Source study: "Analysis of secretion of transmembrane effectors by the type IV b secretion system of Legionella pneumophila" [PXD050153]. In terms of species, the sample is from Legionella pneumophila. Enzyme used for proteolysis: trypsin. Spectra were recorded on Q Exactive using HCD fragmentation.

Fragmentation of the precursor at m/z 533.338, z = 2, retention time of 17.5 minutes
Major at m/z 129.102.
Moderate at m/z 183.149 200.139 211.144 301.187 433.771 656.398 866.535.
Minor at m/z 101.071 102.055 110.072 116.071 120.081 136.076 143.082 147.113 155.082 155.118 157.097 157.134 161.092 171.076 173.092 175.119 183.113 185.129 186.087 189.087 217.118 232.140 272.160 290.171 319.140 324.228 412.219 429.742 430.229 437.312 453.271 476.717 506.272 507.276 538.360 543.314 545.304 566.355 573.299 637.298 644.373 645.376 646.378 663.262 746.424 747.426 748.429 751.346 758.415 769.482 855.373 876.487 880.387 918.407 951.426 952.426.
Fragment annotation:
y(1) +K: 147.113
y(3) +PG: 301.187
y(4) +E: 430.229
y(5) +I: 543.314
y(5)^2+: 272.160
y(6) +L: 656.398
y(7) +I: 769.482
y(8) +P: 866.535
y(8)^2+: 433.771
b(2) +AK: 200.139
y(1)-18: 129.102
y(4)-18: 412.219
b(2)-17: 183.113
int(PIL): 324.228
int(PILI): 437.312
int(LIEP): 453.271
int(PILIE): 566.355
imm. E: 102.055
Sequence: AKPILIEPGK
ID confidence: very strong
Not ruled out: none
Mods: none
Matched intensity: 54%
Bond coverage: 7 of 9
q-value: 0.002
Order taken from the database: A1-K2, P8-G9